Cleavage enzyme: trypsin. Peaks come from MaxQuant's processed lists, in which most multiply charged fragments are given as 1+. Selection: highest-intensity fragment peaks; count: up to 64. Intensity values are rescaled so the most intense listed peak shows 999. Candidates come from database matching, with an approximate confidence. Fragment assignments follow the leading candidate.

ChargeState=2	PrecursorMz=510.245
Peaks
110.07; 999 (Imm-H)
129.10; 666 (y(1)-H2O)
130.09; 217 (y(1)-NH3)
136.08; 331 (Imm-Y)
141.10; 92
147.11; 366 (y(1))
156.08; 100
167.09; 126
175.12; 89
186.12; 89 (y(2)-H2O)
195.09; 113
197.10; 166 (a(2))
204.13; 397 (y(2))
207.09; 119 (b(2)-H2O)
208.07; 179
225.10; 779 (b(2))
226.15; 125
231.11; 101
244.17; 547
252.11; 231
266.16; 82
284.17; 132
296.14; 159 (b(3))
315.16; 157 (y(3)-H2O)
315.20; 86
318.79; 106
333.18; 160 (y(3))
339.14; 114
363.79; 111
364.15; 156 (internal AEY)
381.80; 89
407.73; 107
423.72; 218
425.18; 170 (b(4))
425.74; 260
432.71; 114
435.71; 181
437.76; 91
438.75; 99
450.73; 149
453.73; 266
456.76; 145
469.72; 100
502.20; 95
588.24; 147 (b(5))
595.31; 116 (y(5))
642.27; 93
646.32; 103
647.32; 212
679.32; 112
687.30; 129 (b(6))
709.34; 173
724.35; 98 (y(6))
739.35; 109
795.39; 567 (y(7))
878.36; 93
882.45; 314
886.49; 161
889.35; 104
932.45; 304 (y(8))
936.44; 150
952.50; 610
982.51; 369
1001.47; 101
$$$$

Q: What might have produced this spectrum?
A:
1. SHAEYVEGK (prob. 0.99)

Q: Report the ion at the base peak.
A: The peak at m/z 110.07 is assigned to Imm-H, which represents the immonium ion of histidine.